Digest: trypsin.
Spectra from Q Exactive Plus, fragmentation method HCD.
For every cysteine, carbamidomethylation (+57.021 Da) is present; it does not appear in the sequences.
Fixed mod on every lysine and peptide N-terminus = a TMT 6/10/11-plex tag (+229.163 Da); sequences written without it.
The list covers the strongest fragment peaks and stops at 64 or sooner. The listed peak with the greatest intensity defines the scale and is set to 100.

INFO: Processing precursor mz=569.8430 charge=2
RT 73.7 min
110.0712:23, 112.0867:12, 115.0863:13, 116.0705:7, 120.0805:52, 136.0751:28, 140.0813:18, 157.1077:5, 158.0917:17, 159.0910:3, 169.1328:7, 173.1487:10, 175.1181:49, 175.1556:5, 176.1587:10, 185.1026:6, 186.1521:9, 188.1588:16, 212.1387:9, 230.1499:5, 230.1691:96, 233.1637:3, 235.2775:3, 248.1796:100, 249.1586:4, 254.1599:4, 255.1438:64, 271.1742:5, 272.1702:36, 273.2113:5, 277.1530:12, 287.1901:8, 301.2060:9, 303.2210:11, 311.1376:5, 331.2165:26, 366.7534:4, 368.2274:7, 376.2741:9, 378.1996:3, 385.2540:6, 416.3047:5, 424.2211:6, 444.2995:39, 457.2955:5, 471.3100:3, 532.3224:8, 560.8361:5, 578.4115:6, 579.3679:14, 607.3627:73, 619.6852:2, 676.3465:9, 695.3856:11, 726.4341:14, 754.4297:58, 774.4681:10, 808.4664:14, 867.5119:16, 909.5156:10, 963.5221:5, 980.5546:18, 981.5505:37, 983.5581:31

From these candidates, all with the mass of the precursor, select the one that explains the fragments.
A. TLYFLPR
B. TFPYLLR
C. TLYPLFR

A: TLYFLPR.

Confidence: firm, 99%
Explained peaks: intact tag (230.1691), b3 (607.3627), y2-NH3 (255.1438), b4 (754.4297), imm. F (120.0805), y1 (175.1181), b2 (444.2995), y2 (272.1702), imm. Y (136.0751), b1 (331.2165), y1-NH3 (158.0917), b5 (867.5119), a4 (726.4341), y6 (808.4664), a3 (579.3679), imm. R-NH3 (112.0867), LY internal (277.1530), a1 (303.2210), y5 (695.3856), y4 (532.3224), y3-NH3 (368.2274), y3 (385.2540), LYF internal (424.2211), a2 (416.3047), YF internal (311.1376), y1-H2O (157.1077), parent-H2O 2+ (560.8361), LY-CO internal (249.1586), y2-H2O (254.1599)